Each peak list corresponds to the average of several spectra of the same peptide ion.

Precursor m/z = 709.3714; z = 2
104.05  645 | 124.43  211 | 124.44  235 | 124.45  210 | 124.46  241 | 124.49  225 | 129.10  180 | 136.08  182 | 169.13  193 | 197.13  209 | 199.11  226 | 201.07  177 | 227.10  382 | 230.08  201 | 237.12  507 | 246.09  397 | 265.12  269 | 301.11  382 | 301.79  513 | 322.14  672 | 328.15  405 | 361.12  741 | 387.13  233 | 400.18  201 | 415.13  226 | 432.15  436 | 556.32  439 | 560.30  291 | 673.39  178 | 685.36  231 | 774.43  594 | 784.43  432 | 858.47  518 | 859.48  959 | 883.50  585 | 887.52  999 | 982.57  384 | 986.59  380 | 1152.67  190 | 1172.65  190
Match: MNDAVITLNGLEK [99%]
Monoisotopic mass: 1416.7283 Da | Matched intensity: 39% | Bond coverage: 7 of 12 | Taxon: Escherichia coli | Order not shown by the fragments: M1-N2, N9-K13
Peak labels:
* 887.52 = y(8)
* 361.12 = b(3)
* 104.05 = imm(M)
* 774.43 = y(7)
* 432.15 = b(4)
* 246.09 = b(2)
* 301.11 = int NDA
* 986.59 = y(9)
* 560.30 = y(5)
* 415.13 = b(4)-NH3
* 400.18 = int NDAV
* 1172.65 = y(11)
* 129.10 = y(1)-H2O
* 673.39 = y(6)

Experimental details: The sample is from Escherichia coli. How were the ions fragmented? By HCD.